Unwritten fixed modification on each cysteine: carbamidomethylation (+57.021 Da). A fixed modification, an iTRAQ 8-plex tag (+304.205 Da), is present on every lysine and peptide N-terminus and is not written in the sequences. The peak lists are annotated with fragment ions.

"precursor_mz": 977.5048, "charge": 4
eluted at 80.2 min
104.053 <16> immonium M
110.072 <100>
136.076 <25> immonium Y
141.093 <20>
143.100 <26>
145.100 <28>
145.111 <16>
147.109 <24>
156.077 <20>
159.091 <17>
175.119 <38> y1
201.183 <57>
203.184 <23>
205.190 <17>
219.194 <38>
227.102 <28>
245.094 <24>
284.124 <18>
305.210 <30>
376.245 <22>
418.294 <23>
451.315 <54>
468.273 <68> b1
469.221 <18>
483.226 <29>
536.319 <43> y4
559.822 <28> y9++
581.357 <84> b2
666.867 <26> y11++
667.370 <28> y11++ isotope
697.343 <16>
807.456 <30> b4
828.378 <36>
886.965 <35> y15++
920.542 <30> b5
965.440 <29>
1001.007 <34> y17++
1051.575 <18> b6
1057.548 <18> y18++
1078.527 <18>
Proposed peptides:
* YLPEIMNDGLTNQINNPEVDVDITRPDTFIR	fairly confident, 90%
Modifications: only the fixed ones
Molecular formula: C164[13C]7H272N45[15N]O56S
Error: +3.2 ppm
Matched intensity: 42%
Cleavages seen: 12 of 30
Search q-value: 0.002
Residues whose order the peaks leave open: P3-E4, N7-Q13, P17-D20, V21-D22, I23-D27, T28-I30

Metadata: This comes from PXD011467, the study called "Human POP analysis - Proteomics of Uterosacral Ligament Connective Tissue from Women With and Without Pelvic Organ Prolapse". The specimen is from Homo sapiens. Conditions of this sample: material: uterosacral ligament connective tissue. enzyme=trypsin. Recorded on Q Exactive.